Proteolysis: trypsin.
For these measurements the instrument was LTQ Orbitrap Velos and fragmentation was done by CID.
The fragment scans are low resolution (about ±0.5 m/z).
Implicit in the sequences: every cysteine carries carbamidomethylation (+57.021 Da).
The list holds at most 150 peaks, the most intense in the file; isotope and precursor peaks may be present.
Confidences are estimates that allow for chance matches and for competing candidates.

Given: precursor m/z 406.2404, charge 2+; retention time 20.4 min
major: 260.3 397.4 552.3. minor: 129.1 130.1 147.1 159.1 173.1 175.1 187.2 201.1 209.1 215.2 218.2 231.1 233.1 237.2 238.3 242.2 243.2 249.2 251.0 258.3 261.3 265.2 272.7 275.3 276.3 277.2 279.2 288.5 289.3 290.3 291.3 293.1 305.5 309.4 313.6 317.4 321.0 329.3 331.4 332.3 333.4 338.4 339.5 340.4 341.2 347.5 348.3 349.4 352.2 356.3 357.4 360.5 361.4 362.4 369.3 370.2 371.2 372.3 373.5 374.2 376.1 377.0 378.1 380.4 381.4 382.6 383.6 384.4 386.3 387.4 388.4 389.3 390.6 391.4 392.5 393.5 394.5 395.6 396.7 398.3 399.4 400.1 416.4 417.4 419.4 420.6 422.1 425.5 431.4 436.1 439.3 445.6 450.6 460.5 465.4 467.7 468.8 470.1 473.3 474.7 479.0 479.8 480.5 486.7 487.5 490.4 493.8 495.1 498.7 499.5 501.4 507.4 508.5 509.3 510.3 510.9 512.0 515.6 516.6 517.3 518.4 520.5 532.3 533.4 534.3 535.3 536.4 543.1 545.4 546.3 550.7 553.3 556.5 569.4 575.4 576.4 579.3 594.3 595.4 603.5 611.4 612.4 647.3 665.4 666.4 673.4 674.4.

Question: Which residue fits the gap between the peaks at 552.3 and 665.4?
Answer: It works out to 113.1, which fits leucine or isoleucine (L/I) (residue mass 113.1).

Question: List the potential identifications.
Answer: HVTVDLK, probability 90%

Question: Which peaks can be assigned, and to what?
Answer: 129.1: y1-H2O, 147.1: y1, 209.1: a2, 237.2: b2, 242.2: y2-H2O, 260.3: y2, 397.4: precursor-H2O^2, 534.3: b5-H2O, 552.3: b5, 553.3: b5+i, 575.4: y5, 576.4: y5+i, 647.3: b6-H2O, 665.4: b6, 666.4: b6+i, 674.4: y6

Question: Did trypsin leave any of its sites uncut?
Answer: It has none.

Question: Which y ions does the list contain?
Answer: y1, y2, y5 and y6.

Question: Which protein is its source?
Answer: GDP-mannose 4,6 dehydratase (GMDS, O60547), residues 316 to 322.